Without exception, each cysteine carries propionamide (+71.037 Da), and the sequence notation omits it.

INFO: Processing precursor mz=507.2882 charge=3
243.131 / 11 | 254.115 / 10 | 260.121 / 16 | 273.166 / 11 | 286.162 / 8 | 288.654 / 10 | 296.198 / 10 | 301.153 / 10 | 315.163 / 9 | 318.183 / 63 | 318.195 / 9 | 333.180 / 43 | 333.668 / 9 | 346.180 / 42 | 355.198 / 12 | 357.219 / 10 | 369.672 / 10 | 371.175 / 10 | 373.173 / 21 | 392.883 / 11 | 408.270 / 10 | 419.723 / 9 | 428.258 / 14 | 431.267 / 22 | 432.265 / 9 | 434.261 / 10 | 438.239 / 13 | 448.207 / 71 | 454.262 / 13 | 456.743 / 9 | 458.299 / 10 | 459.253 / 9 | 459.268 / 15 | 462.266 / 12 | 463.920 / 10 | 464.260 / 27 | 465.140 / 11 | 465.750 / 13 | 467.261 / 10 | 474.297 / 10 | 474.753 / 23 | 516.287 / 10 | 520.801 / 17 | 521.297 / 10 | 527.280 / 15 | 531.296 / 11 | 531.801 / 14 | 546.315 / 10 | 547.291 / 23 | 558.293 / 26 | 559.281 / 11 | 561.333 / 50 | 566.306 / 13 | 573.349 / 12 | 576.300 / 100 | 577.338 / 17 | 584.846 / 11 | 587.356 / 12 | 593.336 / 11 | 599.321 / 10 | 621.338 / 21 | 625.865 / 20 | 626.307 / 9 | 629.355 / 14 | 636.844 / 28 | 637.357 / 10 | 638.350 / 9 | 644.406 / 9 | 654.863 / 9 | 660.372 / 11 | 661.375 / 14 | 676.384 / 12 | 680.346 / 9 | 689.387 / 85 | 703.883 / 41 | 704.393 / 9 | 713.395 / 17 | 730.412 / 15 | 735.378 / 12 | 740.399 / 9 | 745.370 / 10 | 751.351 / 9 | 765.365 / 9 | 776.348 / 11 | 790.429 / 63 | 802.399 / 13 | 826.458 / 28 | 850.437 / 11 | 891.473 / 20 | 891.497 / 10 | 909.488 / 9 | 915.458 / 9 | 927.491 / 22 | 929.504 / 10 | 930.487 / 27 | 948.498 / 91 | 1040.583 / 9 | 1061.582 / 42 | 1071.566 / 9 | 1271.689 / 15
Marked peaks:
mz,ion
333.180,y3+ +EGK
448.207,y4+ +D
576.300,y5+ +K
288.654,y5++
689.387,y6+ +L
790.429,y7+ +T
891.473,y8+ +T
948.498,y9+ +G
474.753,y9++
1061.582,y10+ +L
531.296,y10++
703.883,y13++ +YS(-18.01)I
346.180,b3+ +LYS(-18.01)
459.253,b4+ +I
629.355,b6+ +LG
730.412,b7+ +T
315.163,y3-H2O+
558.293,y5-H2O+
559.281,y5-NH3+
930.487,y9-H2O+
465.750,y9-H2O++
318.183,a3+
431.267,a4+
296.198,internal S(-18.01)IL
373.173,internal KDE
531.801,y10++ iso1
Sequence: LYS(-18.01)ILGTTLKDEGK [0.85]
Modifications: dehydration on S3
Elemental formula: C69H114N16O22
Backbone bonds with an ion: 10 of 13
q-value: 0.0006
Taxon: Homo sapiens
Stretches of unproven order: Y2-S3, E12-K14

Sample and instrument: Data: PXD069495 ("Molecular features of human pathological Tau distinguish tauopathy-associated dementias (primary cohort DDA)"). Sample from Homo sapiens. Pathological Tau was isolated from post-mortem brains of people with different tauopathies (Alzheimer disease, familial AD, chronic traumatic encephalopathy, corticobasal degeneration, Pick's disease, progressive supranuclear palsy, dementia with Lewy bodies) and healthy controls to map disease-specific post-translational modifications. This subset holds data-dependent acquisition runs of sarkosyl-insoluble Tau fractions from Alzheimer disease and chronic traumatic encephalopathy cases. Conditions of this sample: material: cerebral cortex; clinical group: chronic traumatic encephalopathy; extract: sarkosyl-insoluble fraction. Digested with trypsin. MS instrument: timsTOF Pro.